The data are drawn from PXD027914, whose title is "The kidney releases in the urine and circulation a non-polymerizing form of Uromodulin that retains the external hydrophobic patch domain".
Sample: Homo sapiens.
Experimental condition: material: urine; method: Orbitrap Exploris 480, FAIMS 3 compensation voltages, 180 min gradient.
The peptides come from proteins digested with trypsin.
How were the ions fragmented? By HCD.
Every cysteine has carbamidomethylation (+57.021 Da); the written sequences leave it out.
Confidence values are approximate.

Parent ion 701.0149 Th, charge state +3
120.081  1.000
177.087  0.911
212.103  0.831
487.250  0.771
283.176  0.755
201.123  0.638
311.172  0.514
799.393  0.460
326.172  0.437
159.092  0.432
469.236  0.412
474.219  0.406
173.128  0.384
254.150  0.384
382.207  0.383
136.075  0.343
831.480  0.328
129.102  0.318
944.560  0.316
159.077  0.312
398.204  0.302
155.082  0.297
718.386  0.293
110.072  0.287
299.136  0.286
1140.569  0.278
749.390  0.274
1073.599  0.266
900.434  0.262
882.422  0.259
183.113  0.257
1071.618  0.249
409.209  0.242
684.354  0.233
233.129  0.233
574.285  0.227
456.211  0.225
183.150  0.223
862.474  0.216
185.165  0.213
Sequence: VTASDPLDTLGSEGALSPGGVAS - strong
Mods: none
Elemental formula: C88H145N23O36
Monoisotopic mass: 2100.0223 Da
Error: +0.3 ppm
Stretches of unproven order: V1-T2, A3-D5, P6-L7, D8-T9, L10-L16, P18-V21, A22-S23
Ion assignments: 177.087 [y2]; 487.250 [y6]; 574.285 [y7]; 201.123 [b2]; 474.219 [b5]; 684.354 [b7]; 900.434 [b9]; 159.077 [y2-H2O]; 469.236 [y6-H2O]; 183.113 [b2-H2O]; 254.150 [b3-H2O]; 456.211 [b5-H2O]; 882.422 [b9-H2O]; 173.128 [a2]; 212.103 [int(PGG)]; 299.136 [int(SPGG)]; 311.172 [int(PGGV)]; 326.172 [int(DPL)]; 382.207 [int(PGGVA)]